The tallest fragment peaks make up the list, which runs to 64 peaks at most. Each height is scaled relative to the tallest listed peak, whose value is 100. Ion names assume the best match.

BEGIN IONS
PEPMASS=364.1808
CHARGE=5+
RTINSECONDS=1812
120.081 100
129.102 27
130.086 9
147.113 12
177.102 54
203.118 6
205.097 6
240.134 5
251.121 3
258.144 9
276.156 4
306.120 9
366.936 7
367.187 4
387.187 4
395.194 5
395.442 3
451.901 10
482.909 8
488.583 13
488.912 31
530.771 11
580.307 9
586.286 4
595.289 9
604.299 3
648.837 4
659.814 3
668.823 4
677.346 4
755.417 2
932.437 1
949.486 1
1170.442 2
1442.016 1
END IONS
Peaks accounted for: 120.081 -> immonium F, 129.102 -> y1-H2O, 130.086 -> y1-NH3, 147.113 -> y1, 177.102 -> a2, 205.097 -> b2, 258.144 -> y2-H2O, 276.156 -> y2, 387.187 -> y3-H2O, 451.901 -> y11^3+, 530.771 -> y8^2+, 580.307 -> y9^2+, 648.837 -> y10^2+, 677.346 -> y11^2+
Possible identities:
1. GFMQGHVNRQEKEEK [99%]
PTMs: none | Monoisotopic mass: 1815.8686 Da | Precursor error: -0.5 ppm | Intensity explained: 68% | Bonds covered: 7 of 14 | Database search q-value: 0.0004 | From protein: ATP-dependent DNA/RNA helicase DHX36 (DHX36, Q9H2U1) | Neutral mass: 1815.868 Da

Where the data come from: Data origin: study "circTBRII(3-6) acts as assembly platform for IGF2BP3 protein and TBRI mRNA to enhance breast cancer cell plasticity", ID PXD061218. Source species: Homo sapiens. Protein digestion was performed with trypsin. Fragmentation by HCD; spectra measured on Orbitrap Exploris 480.